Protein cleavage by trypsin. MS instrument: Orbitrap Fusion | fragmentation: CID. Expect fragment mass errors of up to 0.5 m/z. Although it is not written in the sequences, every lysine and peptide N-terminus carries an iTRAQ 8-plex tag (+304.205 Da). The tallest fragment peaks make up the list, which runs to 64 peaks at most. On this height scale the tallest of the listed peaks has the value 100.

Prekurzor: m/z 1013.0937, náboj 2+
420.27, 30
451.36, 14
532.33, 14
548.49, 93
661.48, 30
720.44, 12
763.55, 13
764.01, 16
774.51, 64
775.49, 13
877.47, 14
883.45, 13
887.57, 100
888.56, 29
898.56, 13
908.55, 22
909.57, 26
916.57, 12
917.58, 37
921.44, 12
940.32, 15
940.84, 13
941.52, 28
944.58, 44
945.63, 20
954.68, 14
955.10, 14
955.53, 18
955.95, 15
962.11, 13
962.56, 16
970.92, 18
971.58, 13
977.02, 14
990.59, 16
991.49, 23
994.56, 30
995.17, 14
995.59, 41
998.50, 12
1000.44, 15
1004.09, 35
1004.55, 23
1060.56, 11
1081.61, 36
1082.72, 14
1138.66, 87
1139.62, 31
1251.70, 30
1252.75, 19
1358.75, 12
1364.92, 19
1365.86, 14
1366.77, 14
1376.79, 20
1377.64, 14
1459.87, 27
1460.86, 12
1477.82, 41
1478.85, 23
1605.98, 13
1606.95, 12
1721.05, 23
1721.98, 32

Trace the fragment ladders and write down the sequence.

The precursor ion (m/z 1013.0937, charge 2+) has a neutral mass of 2024.173 Da.

y ladder (C-terminus first), start = water + proton (19.018):
y1 451.36: +432.34 = K(+304.21)
y2 548.49: +97.13 = P
y4 720.44: +171.95 = a mass that would fit A + T, or D + G
y5 883.45: +163.01 = Y
y7 1081.61: +198.16 = a mass that would fit P + T, or V + V
y8 1138.66: +57.05 = G
y9 1251.70: +113.04 = L/I
y10 1364.92: +113.22 = L/I
y12 1605.98: +241.06 = a mass that would fit L/I + Q
Last y -> MH+ (whole peptide): 419.20 = D with the terminal +304.21

b series, reading in from the N-terminus, initial value a proton (1.007):
b1 420.27: +419.26 = D with the terminal +304.21
b3 661.48: +241.21 = a mass that would fit L/I + Q
b4 774.51: +113.03 = L/I
b5 887.57: +113.06 = L/I
b6 944.58: +57.01 = G
b 1376.79: +432.21 = possibly K(+304.21)
MH+ minus water minus the last b ion: 630.38 = a stretch of undetermined residues

Joining the ladders at b 1376.79 and y 720.44: 71.04 = A
Joining the ladders at b 1376.79 and y 548.49: 100.91 = T

That gives D(241.21 Da)LLG(198.16 Da)YATPK; these steps do not settle the rest. Mass does not tell L from I, so L stands for either.

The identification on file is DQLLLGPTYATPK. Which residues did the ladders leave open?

- QL: calculated 241.143, observed 241.21
- PT: calculated 198.100, observed 198.16
Peptide mass: 2024.177 Da (calculated).

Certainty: confident
Labelled peaks:
m/z 420.27: b(1)
m/z 451.36: y(1)
m/z 548.49: y(2)
m/z 661.48: b(3)
m/z 720.44: y(4)
m/z 774.51: b(4)
m/z 775.49: b(4) isotope
m/z 883.45: y(5)
m/z 887.57: b(5)
m/z 888.56: b(5) isotope
m/z 916.57: a(6)
m/z 944.58: b(6)
m/z 945.63: b(6) isotope
m/z 1004.09: prec-H2O++
m/z 1081.61: y(7)
m/z 1082.72: y(7) isotope
m/z 1138.66: y(8)
m/z 1139.62: y(8) isotope
m/z 1251.70: y(9)
m/z 1252.75: y(9) isotope
m/z 1358.75: b(10)-H2O
m/z 1364.92: y(10)
m/z 1365.86: y(10) isotope
m/z 1376.79: b(10)
m/z 1377.64: b(10) isotope
m/z 1459.87: b(11)-H2O or y(11)-H2O
m/z 1477.82: y(11) or b(11)
m/z 1605.98: y(12)
m/z 1606.95: y(12) isotope